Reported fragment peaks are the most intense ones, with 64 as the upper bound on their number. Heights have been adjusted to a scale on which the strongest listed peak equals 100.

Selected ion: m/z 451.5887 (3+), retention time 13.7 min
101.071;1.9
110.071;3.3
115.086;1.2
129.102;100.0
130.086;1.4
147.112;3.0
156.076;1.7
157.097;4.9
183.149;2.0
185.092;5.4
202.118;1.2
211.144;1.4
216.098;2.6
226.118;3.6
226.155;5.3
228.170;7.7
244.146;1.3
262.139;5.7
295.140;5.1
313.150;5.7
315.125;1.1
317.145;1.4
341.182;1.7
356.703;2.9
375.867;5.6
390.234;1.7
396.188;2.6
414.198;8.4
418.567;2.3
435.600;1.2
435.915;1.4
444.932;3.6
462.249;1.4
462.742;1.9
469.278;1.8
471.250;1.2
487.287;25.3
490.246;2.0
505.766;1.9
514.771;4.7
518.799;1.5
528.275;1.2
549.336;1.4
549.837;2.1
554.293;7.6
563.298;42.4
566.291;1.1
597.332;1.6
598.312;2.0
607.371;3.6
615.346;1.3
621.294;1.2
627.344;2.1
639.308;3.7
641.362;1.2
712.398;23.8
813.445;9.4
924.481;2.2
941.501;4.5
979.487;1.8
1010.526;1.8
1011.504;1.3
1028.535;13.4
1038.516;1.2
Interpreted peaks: 147.11 (y1 +K), 262.14 (y2 +D), 390.23 (y3 +K), 487.29 (y4 +P), 244.15 (y4^2), 615.35 (y5 +Q), 712.40 (y6 +P), 356.70 (y6^2), 813.45 (y7 +T), 941.50 (y8 +Q), 1028.54 (y9 +S), 514.77 (y9^2), 563.30 (y10^2 +P), 375.87 (y10^3), 627.34 (y11^2 +K), 418.57 (y11^3), 228.17 (b2 +VK), 641.36 (b6), 129.10 (y1-18), 130.09 (y1-17), 469.28 (y4-18), 597.33 (y5-18), 924.48 (y8-17), 462.25 (y8-18^2), 462.74 (y8-17^2), 1010.53 (y9-18), 1011.50 (y9-17), 505.77 (y9-18^2), 554.29 (y10-18^2), 211.14 (b2-17), 157.10 (internal-PS-28), 185.09 (internal-PS), 216.10 (internal-SQ), 226.12 (internal-PQ), 226.16 (internal-KP), 295.14 (internal-PSQ-18), 313.15 (internal-PSQ), 317.15 (internal-SQT), 341.18 (internal-PKD), 414.20 (internal-PSQT), 566.29 (internal-PQPKD), 639.31 (internal-PSQTPQ), 101.07 (immonium Q)
Top candidate: VKPSQTPQPKDK
Est. probability: 99%
Mods: none | Neutral mass: 1351.744 Da | Stretches of unproven order: none

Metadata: This one is from Homo sapiens. Tandem mass spectra were obtained by HCD.